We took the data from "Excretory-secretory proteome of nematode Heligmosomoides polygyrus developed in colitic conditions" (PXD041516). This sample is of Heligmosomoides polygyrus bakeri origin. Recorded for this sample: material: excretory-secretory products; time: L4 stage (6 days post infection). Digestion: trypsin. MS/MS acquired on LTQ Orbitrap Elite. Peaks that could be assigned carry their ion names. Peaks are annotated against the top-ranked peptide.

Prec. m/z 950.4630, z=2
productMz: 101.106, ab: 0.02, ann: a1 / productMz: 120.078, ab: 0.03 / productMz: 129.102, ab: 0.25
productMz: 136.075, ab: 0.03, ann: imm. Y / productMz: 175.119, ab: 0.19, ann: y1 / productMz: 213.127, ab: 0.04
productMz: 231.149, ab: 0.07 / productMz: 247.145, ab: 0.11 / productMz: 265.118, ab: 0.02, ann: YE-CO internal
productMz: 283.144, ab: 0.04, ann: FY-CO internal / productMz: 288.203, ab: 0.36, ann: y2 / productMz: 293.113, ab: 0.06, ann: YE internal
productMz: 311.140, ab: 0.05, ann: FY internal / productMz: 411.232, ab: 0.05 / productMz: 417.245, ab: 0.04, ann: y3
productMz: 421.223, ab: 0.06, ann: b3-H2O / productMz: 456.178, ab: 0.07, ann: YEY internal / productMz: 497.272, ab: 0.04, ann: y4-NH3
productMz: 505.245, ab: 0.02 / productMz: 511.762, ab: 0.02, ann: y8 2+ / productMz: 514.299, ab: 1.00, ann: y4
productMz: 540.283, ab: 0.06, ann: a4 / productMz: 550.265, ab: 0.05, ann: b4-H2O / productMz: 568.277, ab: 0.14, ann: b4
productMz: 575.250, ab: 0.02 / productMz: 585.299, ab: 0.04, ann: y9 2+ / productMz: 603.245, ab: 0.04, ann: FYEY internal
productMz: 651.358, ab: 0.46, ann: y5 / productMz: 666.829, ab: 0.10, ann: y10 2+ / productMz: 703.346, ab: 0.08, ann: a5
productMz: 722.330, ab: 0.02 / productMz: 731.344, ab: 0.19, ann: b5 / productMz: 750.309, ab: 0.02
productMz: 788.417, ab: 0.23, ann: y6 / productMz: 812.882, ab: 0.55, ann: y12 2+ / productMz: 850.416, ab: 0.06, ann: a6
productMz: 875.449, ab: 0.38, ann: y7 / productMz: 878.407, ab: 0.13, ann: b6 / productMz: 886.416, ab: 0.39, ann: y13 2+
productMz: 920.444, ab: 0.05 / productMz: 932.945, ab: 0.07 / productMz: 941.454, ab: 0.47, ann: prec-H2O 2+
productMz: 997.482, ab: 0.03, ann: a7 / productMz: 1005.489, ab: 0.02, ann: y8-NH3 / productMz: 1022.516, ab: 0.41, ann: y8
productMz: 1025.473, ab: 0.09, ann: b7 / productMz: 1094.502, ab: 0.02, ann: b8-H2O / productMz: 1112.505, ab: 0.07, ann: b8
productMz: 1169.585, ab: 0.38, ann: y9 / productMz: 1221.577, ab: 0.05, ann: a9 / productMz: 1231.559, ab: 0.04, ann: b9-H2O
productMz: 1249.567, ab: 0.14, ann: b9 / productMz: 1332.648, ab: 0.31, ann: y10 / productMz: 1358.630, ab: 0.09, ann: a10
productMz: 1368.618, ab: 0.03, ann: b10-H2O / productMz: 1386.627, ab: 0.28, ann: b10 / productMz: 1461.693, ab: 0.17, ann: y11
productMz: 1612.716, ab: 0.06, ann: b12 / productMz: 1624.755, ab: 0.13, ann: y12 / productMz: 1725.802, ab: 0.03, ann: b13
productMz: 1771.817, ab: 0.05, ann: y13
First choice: KFYEYFFSHHPELR
Probability correct: 99%
Matched intensity: 91%
Bond coverage: 13 of 13
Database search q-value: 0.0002
Protein match: GLOBIN domain-containing protein (HPBE_LOCUS7986, A0A183FL83)
Location: 21-34
Measured neutral mass: 1898.911 Da